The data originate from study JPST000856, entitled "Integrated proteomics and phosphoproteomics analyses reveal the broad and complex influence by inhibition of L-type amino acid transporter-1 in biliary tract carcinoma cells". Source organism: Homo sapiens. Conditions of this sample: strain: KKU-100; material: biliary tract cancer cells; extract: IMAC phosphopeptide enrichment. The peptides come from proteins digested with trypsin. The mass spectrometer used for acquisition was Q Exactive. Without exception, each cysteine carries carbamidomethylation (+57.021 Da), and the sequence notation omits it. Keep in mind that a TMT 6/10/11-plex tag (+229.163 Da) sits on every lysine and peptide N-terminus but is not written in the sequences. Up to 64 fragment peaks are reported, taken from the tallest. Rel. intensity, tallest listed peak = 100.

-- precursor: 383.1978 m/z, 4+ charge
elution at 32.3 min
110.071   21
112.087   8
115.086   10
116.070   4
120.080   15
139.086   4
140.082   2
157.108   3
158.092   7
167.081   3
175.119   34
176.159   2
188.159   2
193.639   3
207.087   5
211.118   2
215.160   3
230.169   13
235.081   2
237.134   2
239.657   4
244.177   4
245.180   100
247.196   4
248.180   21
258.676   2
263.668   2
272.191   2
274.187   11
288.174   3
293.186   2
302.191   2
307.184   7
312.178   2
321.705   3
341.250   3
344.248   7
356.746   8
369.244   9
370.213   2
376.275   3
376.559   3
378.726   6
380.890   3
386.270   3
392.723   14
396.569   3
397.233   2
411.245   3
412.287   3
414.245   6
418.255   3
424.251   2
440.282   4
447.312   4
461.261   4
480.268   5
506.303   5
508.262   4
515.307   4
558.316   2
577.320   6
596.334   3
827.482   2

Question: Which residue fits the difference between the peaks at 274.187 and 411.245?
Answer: Taking the difference yields 137.058, in agreement with histidine (H), residue mass 137.059.

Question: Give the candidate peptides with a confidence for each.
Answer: RHFNAPS[Phospho]HVR (99%)

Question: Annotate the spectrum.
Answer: 110.071 [immonium H]; 112.087 [immonium R-NH3]; 120.080 [immonium F]; 157.108 [y1-H2O]; 158.092 [y1-NH3]; 175.119 [y1]; 193.639 [b1++]; 230.169 [tag ion]; 274.187 [y2]; 386.270 [b1]; 392.723 [b4++]; 411.245 [y3]; 480.268 [y4-H3PO4]; 506.303 [b2-NH3]; 577.320 [y5-H3PO4]

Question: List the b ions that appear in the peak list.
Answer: b1 and b4.

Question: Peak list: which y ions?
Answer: y1, y2 and y3.